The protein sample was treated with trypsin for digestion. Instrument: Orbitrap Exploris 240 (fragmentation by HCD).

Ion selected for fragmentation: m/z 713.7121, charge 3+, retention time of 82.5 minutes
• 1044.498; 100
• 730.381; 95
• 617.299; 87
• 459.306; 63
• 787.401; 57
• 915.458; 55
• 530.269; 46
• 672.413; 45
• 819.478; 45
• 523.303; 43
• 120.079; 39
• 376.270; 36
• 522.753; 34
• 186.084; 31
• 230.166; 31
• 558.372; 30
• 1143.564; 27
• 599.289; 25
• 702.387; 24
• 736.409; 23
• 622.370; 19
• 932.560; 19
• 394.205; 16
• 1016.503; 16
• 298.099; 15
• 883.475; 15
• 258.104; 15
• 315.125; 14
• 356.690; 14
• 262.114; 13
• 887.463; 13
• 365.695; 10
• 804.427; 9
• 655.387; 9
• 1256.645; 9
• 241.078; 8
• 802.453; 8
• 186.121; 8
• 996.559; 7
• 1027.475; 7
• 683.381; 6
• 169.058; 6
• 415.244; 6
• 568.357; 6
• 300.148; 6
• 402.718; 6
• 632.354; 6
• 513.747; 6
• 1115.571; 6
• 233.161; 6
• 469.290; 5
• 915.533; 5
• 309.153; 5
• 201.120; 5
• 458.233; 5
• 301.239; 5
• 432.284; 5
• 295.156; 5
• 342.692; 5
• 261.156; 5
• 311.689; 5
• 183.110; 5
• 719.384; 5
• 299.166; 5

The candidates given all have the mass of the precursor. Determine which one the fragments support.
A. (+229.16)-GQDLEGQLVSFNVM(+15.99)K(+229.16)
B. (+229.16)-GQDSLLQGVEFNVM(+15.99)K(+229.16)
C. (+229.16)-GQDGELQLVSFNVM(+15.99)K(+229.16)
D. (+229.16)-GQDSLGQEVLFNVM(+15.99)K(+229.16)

Selected: D, (+229.16)-GQDSLGQEVLFNVM(+15.99)K(+229.16).

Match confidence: secure, 99%
Matched peaks:
* 120.08 = Imm-F
* 183.11 = int SL-H2O
* 186.08 = int GQ
* 201.12 = int SL
* 230.17 = intact tag
* 233.16 = int LF-CO
* 258.10 = int QE
* 261.16 = int LF
* 262.11 = int FN
* 299.17 = int LGQ
* 311.69 = y_3²⁺
* 315.13 = int GQE
* 376.27 = y_1
* 415.24 = b_2
* 459.31 = y_2-CH4SO
* 523.30 = y_2
* 530.27 = b_3
* 558.37 = y_3-CH4SO
* 599.29 = b_4-H2O
* 617.30 = b_4
* 622.37 = y_3
* 672.41 = y_4-CH4SO
* 702.39 = a_5
* 719.38 = y_4-NH3
* 730.38 = b_5
* 736.41 = y_4
* 787.40 = b_6
* 819.48 = y_5-CH4SO
* 883.48 = y_5
* 887.46 = a_7
* 915.46 = b_7
* 932.56 = y_6-CH4SO
* 996.56 = y_6
* 1016.50 = a_8
* 1027.48 = b_8-NH3
* 1044.50 = b_8
* 1115.57 = a_9
* 1143.56 = b_9
* 1256.65 = b_10